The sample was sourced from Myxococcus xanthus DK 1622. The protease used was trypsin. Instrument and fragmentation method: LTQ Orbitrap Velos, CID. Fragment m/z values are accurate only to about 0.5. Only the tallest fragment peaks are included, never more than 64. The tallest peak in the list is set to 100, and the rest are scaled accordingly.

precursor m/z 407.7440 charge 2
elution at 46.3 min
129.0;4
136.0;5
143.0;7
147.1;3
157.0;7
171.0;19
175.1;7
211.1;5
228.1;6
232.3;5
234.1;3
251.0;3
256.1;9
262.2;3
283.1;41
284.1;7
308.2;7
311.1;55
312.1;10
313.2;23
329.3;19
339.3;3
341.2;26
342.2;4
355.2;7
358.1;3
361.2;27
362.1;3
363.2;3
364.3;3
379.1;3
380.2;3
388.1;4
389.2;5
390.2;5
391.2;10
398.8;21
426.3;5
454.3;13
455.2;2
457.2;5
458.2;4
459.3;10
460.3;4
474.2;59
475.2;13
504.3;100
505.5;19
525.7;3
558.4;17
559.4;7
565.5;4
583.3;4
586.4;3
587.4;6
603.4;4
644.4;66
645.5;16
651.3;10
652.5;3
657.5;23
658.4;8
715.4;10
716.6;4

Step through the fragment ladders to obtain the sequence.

Precursor m/z 407.7440 at 2+ works out to 813.473 Da neutral mass.

y series, read from the C-terminus, starting from water plus a proton (19.018):
y1 175.1: +156.1 = R
y 361.2: +186.1 = a gap (could be W, or A + D, or E + G, or S + V, in either order)
y 474.2: +113.0 = L/I
y 644.4: +170.2 = a gap (could be A + V, or G + L/I, in either order)
y 715.4: +71.0 = A
End of the y ladder to MH+: 99.1 = V

b ions, from the N-terminus, starting at a proton (1.007):
b2 171.0: +170.0 = a gap (could be A + V, or G + L/I, in either order)
b3 228.1: +57.1 = G
b4 341.2: +113.1 = L/I
b5 454.3: +113.1 = L/I
b6 583.3: +129.0 = E
From the end of the b ladder to the whole peptide (MH+, less water): 213.2 = a gap (could be G + R, or N + V, in either order)

b 583.3 plus y 175.1 differs from the neutral mass plus two protons by 57.1 = G

The peptide that matches is VAGLIEGR, with a calculated mass of 813.471 Da. Telling L from I takes more than these masses.

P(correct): 0.99
Fragment matches: a2 at 143.0, b2 at 171.0, y1 at 175.1, b3 at 228.1, a4 at 313.2, b4 at 341.2, y3 at 361.2, y3 isotope at 362.1, p-H2O++ at 398.8, a5 at 426.3, b5 at 454.3, b5 isotope at 455.2, y4-NH3 at 457.2, y4 at 474.2, y4 isotope at 475.2, b6 at 583.3, y6 at 644.4, y6 isotope at 645.5, y7 at 715.4, y7 isotope at 716.6